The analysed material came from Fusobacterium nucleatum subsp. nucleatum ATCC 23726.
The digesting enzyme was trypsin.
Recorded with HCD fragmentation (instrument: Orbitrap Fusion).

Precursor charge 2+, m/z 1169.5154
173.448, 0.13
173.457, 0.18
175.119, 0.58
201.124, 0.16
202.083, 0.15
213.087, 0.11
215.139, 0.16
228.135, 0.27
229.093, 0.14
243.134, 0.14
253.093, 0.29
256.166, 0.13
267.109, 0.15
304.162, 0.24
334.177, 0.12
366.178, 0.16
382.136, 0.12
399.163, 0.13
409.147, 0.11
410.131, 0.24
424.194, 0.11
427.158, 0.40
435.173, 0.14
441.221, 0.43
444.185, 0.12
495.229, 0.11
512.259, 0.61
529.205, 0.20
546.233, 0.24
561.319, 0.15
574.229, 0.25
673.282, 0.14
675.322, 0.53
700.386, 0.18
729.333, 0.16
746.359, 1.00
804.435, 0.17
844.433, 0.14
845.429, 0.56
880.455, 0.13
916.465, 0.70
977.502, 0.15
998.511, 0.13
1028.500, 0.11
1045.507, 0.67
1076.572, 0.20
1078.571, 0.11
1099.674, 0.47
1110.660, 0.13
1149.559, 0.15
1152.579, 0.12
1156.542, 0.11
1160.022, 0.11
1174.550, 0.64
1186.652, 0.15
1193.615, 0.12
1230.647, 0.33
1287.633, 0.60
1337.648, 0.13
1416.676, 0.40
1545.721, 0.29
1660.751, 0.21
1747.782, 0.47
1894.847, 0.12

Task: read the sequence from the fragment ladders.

Neutral precursor mass: 2337.016 Da, from m/z 1169.5154 at charge 2+.

y ladder as read from the C-terminus, with water plus a proton (19.018) as the base:
y1 175.119: +156.101 = R
y2 304.162: +129.043 = E
y3 441.221: +137.059 = H
y4 512.259: +71.038 = A
y5 675.322: +163.063 = Y
y6 746.359: +71.037 = A
y7 845.429: +99.070 = V
y8 916.465: +71.036 = A
y9 1045.507: +129.042 = E
y10 1174.550: +129.043 = E
y11 1287.633: +113.083 = L/I
y12 1416.676: +129.043 = E
y13 1545.721: +129.045 = E
y14 1660.751: +115.030 = D
y15 1747.782: +87.031 = S
y16 1894.847: +147.065 = F
The last y ion falls 443.18 short of MH+, which corresponds to an unresolved gap

Partial sequence: [gap 443.18]FSDEELEEAVAYAHER. L = Leu or Ile.

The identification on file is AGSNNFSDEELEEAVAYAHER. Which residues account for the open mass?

443.18 Da is AGSNN, whose residues add up to 443.176.
Total: 2337.015 Da calculated, 2337.016 Da from the precursor.

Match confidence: almost certain
Ions assigned: 175.119 = y1+, 304.162 = y2+, 441.221 = y3+, 512.259 = y4+, 675.322 = y5+, 746.359 = y6+, 845.429 = y7+, 916.465 = y8+, 1045.507 = y9+, 1174.550 = y10+, 1287.633 = y11+, 1416.676 = y12+, 1545.721 = y13+, 1660.751 = y14+, 1747.782 = y15+, 1894.847 = y16+, 444.185 = b5+, 424.194 = y3-NH3+, 495.229 = y4-NH3+, 729.333 = y6-NH3+, 1156.542 = y10-H2O+, 427.158 = b5-NH3+, 574.229 = b6-NH3+, 202.083 = int. SN, 215.139 = int. EL-CO, 229.093 = int. NN, 243.134 = int. EL, 267.109 = int. HE, 334.177 = int. VAY